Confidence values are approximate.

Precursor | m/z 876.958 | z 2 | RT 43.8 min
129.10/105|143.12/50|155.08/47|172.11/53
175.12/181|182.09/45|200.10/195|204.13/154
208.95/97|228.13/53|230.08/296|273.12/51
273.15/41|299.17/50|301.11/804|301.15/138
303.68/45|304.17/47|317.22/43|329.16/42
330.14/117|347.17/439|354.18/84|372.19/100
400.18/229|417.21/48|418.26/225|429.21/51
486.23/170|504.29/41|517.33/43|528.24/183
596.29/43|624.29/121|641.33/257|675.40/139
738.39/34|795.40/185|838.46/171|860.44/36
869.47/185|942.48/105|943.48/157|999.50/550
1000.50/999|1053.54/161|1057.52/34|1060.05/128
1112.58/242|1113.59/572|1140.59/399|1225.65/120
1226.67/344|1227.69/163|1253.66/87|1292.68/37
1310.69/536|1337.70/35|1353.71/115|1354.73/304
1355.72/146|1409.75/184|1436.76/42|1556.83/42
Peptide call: (+57.02)-GDAVQLIGFGSFGSGKR
Reliability: 45%
Other possibilities: GD(+57.02)AVQLIGFGSFGSGKR 25%
Same sequence; the site is what is uncertain.
Peak assignments under the best match:
y1 +R 175.12
y5 504.29
y7 +SF 738.39
y8 +G 795.40
y9 +F 942.48
y10 +G 999.50
y11 +I 1112.58
y12 +L 1225.65
y13 +Q 1353.71
b2 +(+57.02)-GD 230.08
b3 +A 301.11
b4 +V 400.18
b5 +Q 528.24
b6 +L 641.33
b6-NH3 624.29
a3 273.12
a4 372.19
int(SGK) 273.15
int(AVQ) 299.17

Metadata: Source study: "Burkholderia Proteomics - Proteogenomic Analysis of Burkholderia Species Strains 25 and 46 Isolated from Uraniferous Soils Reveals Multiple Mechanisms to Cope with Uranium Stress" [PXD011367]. Species sampled: Burkholderia sp. H5.7(2011). Conditions of this sample: strain: SRS-46; genome: SAMN08567954; material: cells; treatment: uranyl nitrate; dose: 1000 µM uranium; time: 1 day; medium: 4 M medium with 0.04% yeast extract. Digestion: trypsin. Instrument: Q Exactive.